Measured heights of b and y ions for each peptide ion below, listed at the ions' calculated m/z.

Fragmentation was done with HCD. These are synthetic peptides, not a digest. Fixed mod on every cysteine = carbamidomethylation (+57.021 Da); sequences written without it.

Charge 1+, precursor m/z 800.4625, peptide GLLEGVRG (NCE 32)
pic 171.1128 intensité 7 <b2>
pic 232.1404 intensité 7 <y2>
pic 284.1969 intensité 25 <b3>
pic 331.2088 intensité 5 <y3>
pic 388.2303 intensité 100 <y4>
pic 413.2395 intensité 10 <b4>
pic 470.2609 intensité 15 <b5>
pic 517.2729 intensité 5 <y5>
pic 569.3293 intensité 12 <b6>
pic 630.3569 intensité 6 <y6>
pic 725.4304 intensité 24 <b7>
pic 743.4410 intensité 31 <y7>

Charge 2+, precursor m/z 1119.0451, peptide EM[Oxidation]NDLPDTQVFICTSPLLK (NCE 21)
pic 147.1128 intensité 3 <y1>
pic 260.1969 intensité 3 <y2>
pic 277.0853 intensité 5 <b2>
pic 391.1282 intensité 3 <b3>
pic 470.3337 intensité 16 <y4>
pic 506.1552 intensité 16 <b4>
pic 557.3657 intensité 8 <y5>
pic 619.2392 intensité 60 <b5>
pic 658.4134 intensité 8 <y6>
pic 809.9291 intensité 15 <y14^2>
pic 818.4440 intensité 33 <y7>
pic 831.3189 intensité 2 <b7>
pic 866.4711 intensité 6 <y15^2>
pic 931.5281 intensité 13 <y8>
pic 932.3666 intensité 3 <b8>
pic 981.0060 intensité 4 <y17^2>
pic 1060.4252 intensité 5 <b9>
pic 1078.5966 intensité 28 <y9>
pic 1159.4935 intensité 11 <b10>
pic 1177.6649 intensité 11 <y10>
pic 1305.7235 intensité 8 <y11>
pic 1406.7712 intensité 6 <y12>
pic 1419.6461 intensité 8 <b12>
pic 1521.7981 intensité 3 <y13>
pic 1618.8510 intensité 100 <y14>
pic 1680.7244 intensité 3 <b14>
pic 1731.9349 intensité 5 <y15>
pic 1767.7565 intensité 2 <b15>
pic 1846.9619 intensité 2 <y16>
pic 1961.0049 intensité 2 <y17>

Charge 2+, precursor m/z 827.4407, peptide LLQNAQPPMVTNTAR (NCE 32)
pic 175.1190 intensité 3 <y1>
pic 227.1754 intensité 4 <b2>
pic 355.2340 intensité 5 <b3>
pic 445.2317 intensité 2 <y8^2>
pic 469.2769 intensité 4 <b4>
pic 493.7580 intensité 11 <y9^2>
pic 540.3140 intensité 13 <b5>
pic 562.2944 intensité 7 <y5>
pic 889.4560 intensité 10 <y8>
pic 986.5088 intensité 100 <y9>
pic 1114.5674 intensité 17 <y10>
pic 1185.6045 intensité 8 <y11>
pic 1299.6473 intensité 6 <y12>

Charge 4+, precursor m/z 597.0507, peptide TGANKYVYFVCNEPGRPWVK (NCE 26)
pic 147.1128 intensité 12 <y1>
pic 159.0764 intensité 12 <b2>
pic 230.1135 intensité 4 <b3>
pic 246.1812 intensité 2 <y2>
pic 318.1610 intensité 2 <b6^2>
pic 344.1565 intensité 4 <b4>
pic 367.6952 intensité 4 <b7^2>
pic 414.8731 intensité 4 <y10^3>
pic 420.2480 intensité 6 <y7^2>
pic 447.8959 intensité 8 <y11^3>
pic 449.2269 intensité 8 <b8^2>
pic 472.2514 intensité 6 <b5>
pic 496.9187 intensité 8 <y12^3>
pic 522.7611 intensité 8 <b9^2>
pic 529.3133 intensité 6 <y4>
pic 541.7907 intensité 14 <y9^2>
pic 551.2732 intensité 8 <y13^3>
pic 572.2953 intensité 6 <b10^2>
pic 584.2960 intensité 6 <y14^3>
pic 621.8060 intensité 96 <y10^2>
pic 635.3148 intensité 27 <b6>
pic 671.3403 intensité 100 <y11^2>
pic 681.3488 intensité 2 <y16^3>
pic 709.3321 intensité 4 <b12^2>
pic 714.0071 intensité 2 <b18^3>
pic 719.3630 intensité 6 <y17^3>
pic 734.3832 intensité 49 <b7>
pic 743.0421 intensité 8 <y18^3>
pic 744.8745 intensité 78 <y12^2>
pic 762.0493 intensité 16 <y19^3>
pic 826.4061 intensité 37 <y13^2>
pic 839.4886 intensité 20 <y7>
pic 875.9403 intensité 6 <y14^2>
pic 897.4465 intensité 29 <b8>
pic 957.4720 intensité 4 <y15^2>
pic 968.5312 intensité 4 <y8>
pic 1044.5149 intensité 14 <b9>
pic 1082.5741 intensité 4 <y9>